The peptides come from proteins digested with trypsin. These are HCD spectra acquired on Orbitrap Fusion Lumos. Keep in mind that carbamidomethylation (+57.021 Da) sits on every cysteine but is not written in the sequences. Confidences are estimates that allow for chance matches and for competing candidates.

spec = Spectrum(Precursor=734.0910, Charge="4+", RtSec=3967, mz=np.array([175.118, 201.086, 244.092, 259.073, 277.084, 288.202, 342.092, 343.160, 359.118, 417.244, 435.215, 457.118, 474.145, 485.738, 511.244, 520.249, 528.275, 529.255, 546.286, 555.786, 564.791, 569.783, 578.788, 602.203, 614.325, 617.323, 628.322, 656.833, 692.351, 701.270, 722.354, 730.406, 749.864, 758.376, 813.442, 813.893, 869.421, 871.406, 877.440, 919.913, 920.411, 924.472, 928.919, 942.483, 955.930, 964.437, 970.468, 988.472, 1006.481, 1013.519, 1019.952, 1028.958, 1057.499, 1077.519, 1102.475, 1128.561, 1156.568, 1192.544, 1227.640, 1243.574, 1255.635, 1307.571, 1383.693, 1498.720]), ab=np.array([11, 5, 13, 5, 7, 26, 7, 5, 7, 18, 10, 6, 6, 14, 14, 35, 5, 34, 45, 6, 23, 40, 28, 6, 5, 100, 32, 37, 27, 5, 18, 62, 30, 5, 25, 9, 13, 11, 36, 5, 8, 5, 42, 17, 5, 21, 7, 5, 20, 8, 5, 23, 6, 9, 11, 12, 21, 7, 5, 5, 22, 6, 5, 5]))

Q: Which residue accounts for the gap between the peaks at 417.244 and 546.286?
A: A difference of 129.042 is observed; it matches glutamate (E), residue mass 129.043.

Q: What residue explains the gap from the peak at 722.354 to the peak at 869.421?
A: The match is phenylalanine (F): gap 147.067, residue mass 147.068.

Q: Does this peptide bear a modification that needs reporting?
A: Reportable modification: yes; oxidation on M20.

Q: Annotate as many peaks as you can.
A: 175.118 y1 +R; 288.202 y2 +L; 417.244 y3 +E; 546.286 y4 +E; 617.323 y5 +A; 730.406 y6 +L; 877.440 y7 +M(ox); 1006.481 y8 +E; 1077.519 y9 +A; 1192.544 y10 +D; 1307.571 y11 +D; 722.354 b6; 869.421 b7 +F; 435.215 b7(2+); 970.468 b8 +T; 485.738 b8(2+); 1057.499 b9 +S; 529.255 b9(2+); 1156.568 b10 +V; 578.788 b10(2+); 1255.635 b11 +V; 628.322 b11(2+); 656.833 b12(2+) +G; 1383.693 b13 +A; 692.351 b13(2+); 1498.720 b14 +D; 749.864 b14(2+); 813.893 b15(2+) +Q; 871.406 b16(2+) +D; 928.919 b17(2+) +D; 964.437 b18(2+) +A; 1028.958 b19(2+) +E; 1102.475 b20(2+) +M(ox); 920.411 b25(3+); 528.275 y4-H2O; 813.442 y7-CH4SO; 942.483 y8-CH4SO; 988.472 y8-H2O; 1013.519 y9-CH4SO; 1243.574 y11-CH4SO; 520.249 b9-H2O(2+); 569.783 b10-H2O(2+); 919.913 b17-H2O(2+); 955.930 b18-NH3(2+); 1019.952 b19-H2O(2+); 1227.640 a11; 201.086 AE internal; 244.092 DQ internal; 259.073 EM(ox)-H2O internal; 277.084 EM(ox) internal; 343.160 VGAD internal; 359.118 DQD internal; 474.145 DQDD internal

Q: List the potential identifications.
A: ALDREHFTSVVGADQDDAEM(ox)LAEELR - 99%

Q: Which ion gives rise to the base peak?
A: The peak at m/z 617.323 is the ion y5, which here means the last 5 residues (AEELR), charge 1+.